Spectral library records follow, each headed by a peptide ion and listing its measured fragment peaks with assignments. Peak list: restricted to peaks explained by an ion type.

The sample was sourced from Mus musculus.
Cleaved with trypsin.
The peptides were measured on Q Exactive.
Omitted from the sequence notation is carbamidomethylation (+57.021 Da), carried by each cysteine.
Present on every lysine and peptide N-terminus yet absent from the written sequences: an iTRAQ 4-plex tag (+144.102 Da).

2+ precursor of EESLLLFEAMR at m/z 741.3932
120.081: 348 F immonium
145.108: 411 cleaved tag
158.092: 237 y1-NH3
175.119: 999 y1
201.123: 192 internal SL
227.175: 121 internal LL
246.156: 500 a1
261.159: 111 internal LF
274.151: 648 b1
277.118: 191 internal FE
289.133: 202 y2-NH3
314.207: 110 internal SLL
348.155: 221 internal FEA
360.169: 201 y3-NH3
375.200: 158 a2
377.196: 628 y3
390.203: 126 internal LFE
403.194: 410 b2
462.229: 178 a3
472.216: 501 b3-H2O
490.227: 793 b3
506.238: 276 y4
575.314: 283 a4
585.300: 605 b4-H2O
603.311: 739 b4
653.307: 477 y5
716.395: 894 b5
766.392: 694 y6
829.478: 416 b6
879.479: 691 y7
992.561: 420 y8
1079.595: 724 y9
1190.626: 142 y10-H2O
1208.631: 801 y10
Posterior probability: 99%

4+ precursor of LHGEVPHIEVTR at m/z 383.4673
102.055: 137 E immonium
110.071: 999 H immonium
145.108: 668 cleaved tag
158.093: 204 y1-NH3
175.119: 514 y1
198.130: 274 b2++
226.641: 92 b3++
259.140: 277 y2-NH3
276.167: 124 y2
291.162: 293 b4++
340.696: 169 b5++
375.235: 380 y3
377.714: 187 y6++
395.252: 111 b2
486.267: 148 y4-H2O
504.278: 722 y4
553.326: 118 a4
581.317: 786 b4
617.362: 454 y5
652.391: 101 a5
680.386: 427 b5
754.422: 126 y6
851.475: 98 y7
Posterior probability: 99%

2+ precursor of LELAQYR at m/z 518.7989
101.071: 62 Q immonium
112.087: 45 R-NH3 immonium
136.076: 267 Y immonium
145.108: 424 cleaved tag
158.092: 232 y1-NH3
175.119: 518 y1
185.129: 25 internal LA
200.103: 93 internal AQ
215.139: 59 internal EL-CO
230.198: 129 a1
243.134: 163 internal EL
258.193: 177 b1
264.134: 30 internal QY-CO
292.129: 30 internal QY
296.160: 44 internal ELA-H2O
313.187: 100 internal LAQ
314.171: 37 internal ELA
321.155: 248 y2-NH3
338.182: 105 y2
359.241: 65 a2
387.236: 282 b2
442.230: 37 internal ELAQ
449.214: 96 y3-NH3
466.240: 91 y3
472.325: 78 a3
500.320: 354 b3
509.794: 32 precursor-H2O++
537.278: 348 y4
571.358: 307 b4
633.335: 56 y5-NH3
650.362: 616 y5
699.417: 143 b5
761.394: 114 y6-H2O
779.405: 999 y6
Posterior probability: 99%

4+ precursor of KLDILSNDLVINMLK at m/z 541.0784
104.053: 15 M immonium
145.109: 26 cleaved tag
202.082: 20 internal SN
218.096: 24 internal NM-CO
228.134: 44 internal IN
230.077: 11 internal ND
246.091: 19 internal NM
291.215: 243 y1
317.109: 45 internal SND
323.212: 150 b3++
359.175: 19 internal INM
379.754: 105 b4++
404.299: 223 y2
430.193: 24 internal LSND
436.297: 118 b5++
470.807: 39 b6-H2O++
479.813: 60 b6++
527.830: 37 b7-H2O++
535.340: 109 y3
536.834: 61 b7++
585.341: 32 b8-H2O++
585.836: 69 b8-NH3++
593.346: 79 y9-H2O++
593.848: 97 y9-H2O++ 13C
594.348: 999 b8++
632.358: 43 y4-NH3
645.419: 95 b3
649.383: 188 y4
650.890: 96 b9++
700.425: 17 b10++
745.441: 33 y5-NH3
758.503: 70 b4
762.467: 85 y5
861.538: 12 y6
871.586: 49 b5
940.607: 11 b6-H2O
1187.688: 84 b8
1300.773: 14 b9
Posterior probability: 99%

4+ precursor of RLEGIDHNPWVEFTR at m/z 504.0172
110.071: 771 H immonium
120.081: 388 F immonium
145.108: 166 cleaved tag
159.092: 386 W immonium
175.119: 361 y1
249.123: 89 internal FT
252.109: 87 internal HN
256.144: 220 internal PW-CO
259.140: 121 y2-NH3
284.139: 203 internal PW
322.514: 88 b7+++
360.528: 344 b8+++
392.879: 85 b9+++
406.208: 84 y3-NH3
414.738: 999 b6++
423.234: 221 y3
474.266: 97 b7-H2O++
483.268: 380 b7++
526.313: 191 b3-NH3
531.777: 95 b8-NH3++
534.267: 94 y4-H2O
540.289: 305 b8++
543.336: 86 b3
552.278: 450 y4
600.359: 107 b4
651.346: 761 y5
828.470: 820 b6
837.425: 342 y6
934.478: 265 y7
Posterior probability: 99%